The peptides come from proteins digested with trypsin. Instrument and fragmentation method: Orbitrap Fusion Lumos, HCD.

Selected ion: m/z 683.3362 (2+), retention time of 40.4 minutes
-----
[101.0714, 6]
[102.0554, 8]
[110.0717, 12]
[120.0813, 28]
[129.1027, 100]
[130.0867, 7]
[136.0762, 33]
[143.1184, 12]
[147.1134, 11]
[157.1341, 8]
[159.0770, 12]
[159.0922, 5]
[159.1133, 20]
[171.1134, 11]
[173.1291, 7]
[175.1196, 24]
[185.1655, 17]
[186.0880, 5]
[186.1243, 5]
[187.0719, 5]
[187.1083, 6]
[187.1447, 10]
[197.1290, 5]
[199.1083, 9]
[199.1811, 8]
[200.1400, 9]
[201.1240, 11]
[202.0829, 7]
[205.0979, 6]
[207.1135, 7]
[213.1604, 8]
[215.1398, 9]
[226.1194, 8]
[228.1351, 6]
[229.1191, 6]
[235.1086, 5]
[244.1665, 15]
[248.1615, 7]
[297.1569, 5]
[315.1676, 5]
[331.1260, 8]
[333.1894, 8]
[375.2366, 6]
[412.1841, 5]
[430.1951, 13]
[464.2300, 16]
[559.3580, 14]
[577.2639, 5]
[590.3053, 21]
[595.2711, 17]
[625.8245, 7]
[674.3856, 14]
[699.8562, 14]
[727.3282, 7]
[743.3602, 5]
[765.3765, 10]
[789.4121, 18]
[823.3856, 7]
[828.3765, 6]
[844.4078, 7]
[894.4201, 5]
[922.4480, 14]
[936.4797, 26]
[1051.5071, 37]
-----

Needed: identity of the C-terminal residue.
Residue: arginine (R).

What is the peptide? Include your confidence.
DAKDFDDALSIR [highly likely]; or DAKDFDDALSLR [less likely]
Mass alone cannot separate the I and L versions.

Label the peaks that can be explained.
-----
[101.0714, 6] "?"
[102.0554, 8] "?"
[110.0717, 12] "?"
[120.0813, 28] "Imm-F"
[129.1027, 100] "?"
[130.0867, 7] "?"
[136.0762, 33] "?"
[143.1184, 12] "?"
[147.1134, 11] "?"
[157.1341, 8] "?"
[159.0770, 12] "a2"
[159.0922, 5] "?"
[159.1133, 20] "?"
[171.1134, 11] "?"
[173.1291, 7] "?"
[175.1196, 24] "y1"
[185.1655, 17] "?"
[186.0880, 5] "?"
[186.1243, 5] "?"
[187.0719, 5] "b2"
[187.1083, 6] "?"
[187.1447, 10] "?"
[197.1290, 5] "?"
[199.1083, 9] "?"
[199.1811, 8] "?"
[200.1400, 9] "?"
[201.1240, 11] "?"
[202.0829, 7] "?"
[205.0979, 6] "?"
[207.1135, 7] "?"
[213.1604, 8] "?"
[215.1398, 9] "?"
[226.1194, 8] "?"
[228.1351, 6] "?"
[229.1191, 6] "?"
[235.1086, 5] "?"
[244.1665, 15] "?"
[248.1615, 7] "?"
[297.1569, 5] "b3-18"
[315.1676, 5] "b3"
[331.1260, 8] "?"
[333.1894, 8] "?"
[375.2366, 6] "y3"
[412.1841, 5] "b4-18"
[430.1951, 13] "b4"
[464.2300, 16] "?"
[559.3580, 14] "y5"
[577.2639, 5] "b5"
[590.3053, 21] "y10^2"
[595.2711, 17] "?"
[625.8245, 7] "y11^2"
[674.3856, 14] "y6"
[699.8562, 14] "?"
[727.3282, 7] "?"
[743.3602, 5] "?"
[765.3765, 10] "?"
[789.4121, 18] "y7"
[823.3856, 7] "?"
[828.3765, 6] "?"
[844.4078, 7] "?"
[894.4201, 5] "?"
[922.4480, 14] "?"
[936.4797, 26] "y8"
[1051.5071, 37] "y9"
-----

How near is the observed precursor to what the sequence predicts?
The m/z should be 683.3359 in theory, so the error is +0.5 ppm.

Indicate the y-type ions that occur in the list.
y1, y3, y5, y6, y7, y8, y9, y10 and y11.

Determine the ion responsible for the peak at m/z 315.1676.
m/z 315.1676 represents b3, namely the first 3 residues (DAK), charge 1+.